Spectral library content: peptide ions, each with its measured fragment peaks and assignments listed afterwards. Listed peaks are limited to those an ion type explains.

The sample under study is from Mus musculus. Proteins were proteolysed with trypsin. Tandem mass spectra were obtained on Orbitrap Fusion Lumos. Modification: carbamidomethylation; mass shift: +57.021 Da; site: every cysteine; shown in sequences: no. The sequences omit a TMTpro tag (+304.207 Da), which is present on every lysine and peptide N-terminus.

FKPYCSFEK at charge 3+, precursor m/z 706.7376
120.082 26 immonium F
136.076 16 immonium Y
305.216 100 intact tag
424.292 14 a1
442.798 20 b2(2+)
451.323 83 y1
452.287 32 b1
580.369 35 y2
727.432 13 y3
814.463 19 y4
974.492 13 y5
1137.577 10 y6
1234.625 34 y7
P(correct): 99%